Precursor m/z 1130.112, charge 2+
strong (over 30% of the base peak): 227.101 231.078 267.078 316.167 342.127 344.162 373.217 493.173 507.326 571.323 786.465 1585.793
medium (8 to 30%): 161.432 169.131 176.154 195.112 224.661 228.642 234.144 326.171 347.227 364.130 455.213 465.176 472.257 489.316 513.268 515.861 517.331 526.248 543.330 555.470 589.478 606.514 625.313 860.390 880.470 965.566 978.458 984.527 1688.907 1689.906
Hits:
1. (+26)-M(ox)GLKVPEDLAVIAFTDGIISK (prob. 0.35)
2. something else (prob. 0.65)
Ions assigned: 234.14 (y2), 347.23 (y3), 517.33 (y5), 880.47 (y8), 1688.91 (y16), 231.08 (b2), 344.16 (b3), 472.26 (b4), 571.32 (b5), 507.33 (b5-CH4SO), 316.17 (a3), 543.33 (a5), 326.17 (internal VPE), 342.13 (internal PED), 455.21 (internal PEDL), 526.25 (internal PEDLA), 625.31 (internal PEDLAV), 1689.91 (y16 13C)

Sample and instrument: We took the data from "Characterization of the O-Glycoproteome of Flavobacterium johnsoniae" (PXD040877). This sample is of Flavobacterium johnsoniae UW101 origin. Sample details: strain: UW101; material: soluble fraction; extract: SDS-PAGE gel bands, trypsin digest. The enzyme used for digestion was trypsin. The peptides were measured on Orbitrap Fusion Lumos.